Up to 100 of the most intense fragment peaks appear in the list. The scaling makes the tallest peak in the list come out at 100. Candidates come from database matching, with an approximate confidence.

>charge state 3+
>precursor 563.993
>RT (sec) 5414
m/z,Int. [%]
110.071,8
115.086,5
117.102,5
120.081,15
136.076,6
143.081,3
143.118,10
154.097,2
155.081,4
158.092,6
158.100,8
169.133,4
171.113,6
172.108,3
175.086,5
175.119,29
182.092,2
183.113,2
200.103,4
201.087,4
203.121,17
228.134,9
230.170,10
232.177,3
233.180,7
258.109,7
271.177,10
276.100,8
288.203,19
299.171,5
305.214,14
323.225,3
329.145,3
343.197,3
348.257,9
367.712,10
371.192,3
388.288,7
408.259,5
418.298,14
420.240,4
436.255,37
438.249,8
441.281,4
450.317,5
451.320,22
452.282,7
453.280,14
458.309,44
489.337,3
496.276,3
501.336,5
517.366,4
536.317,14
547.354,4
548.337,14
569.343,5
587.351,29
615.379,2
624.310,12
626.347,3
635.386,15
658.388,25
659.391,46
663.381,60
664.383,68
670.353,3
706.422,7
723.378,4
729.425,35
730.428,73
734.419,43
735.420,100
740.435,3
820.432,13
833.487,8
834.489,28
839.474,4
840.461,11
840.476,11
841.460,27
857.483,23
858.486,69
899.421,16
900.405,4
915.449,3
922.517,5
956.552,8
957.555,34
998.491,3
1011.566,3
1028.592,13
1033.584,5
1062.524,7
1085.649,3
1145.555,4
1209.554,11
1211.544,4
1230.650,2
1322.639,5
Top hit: [TMTpro]-MQVAVQAAEGLLR (prob. 0.99)
PTMs: a TMTpro tag on the N-terminus; Formula: C67[13C]7H129N19[15N]2O21S
Peaks accounted for:
y1: 175.119
y2: 288.203
y4: 458.309
y5: 587.351
y6: 658.388
y7: 729.425
y8: 857.483
y9: 956.552
b1: 436.255
b3: 663.381
b4: 734.419
b5: 833.487
y1-NH3: 158.092
y2-NH3: 271.177
y4-NH3: 441.281
y5-H2O: 569.343
y8-H2O: 839.474
y8-NH3: 840.461
y8-H2O++: 420.240
a1: 408.259
a2: 536.317
a3: 635.386
a4: 706.422
int AEG: 258.109
int QVA: 299.171
int AAEG: 329.145
int AEGL: 371.192
whole tag: 305.214

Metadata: Material from Rattus norvegicus was analysed. Sample conditions: material: hippocampus; time: aged (70 weeks old at start); tmt mix: ethanol gavage and water gavage rats; fraction: 11. Proteins were digested with trypsin. Spectra from Q Exactive HF.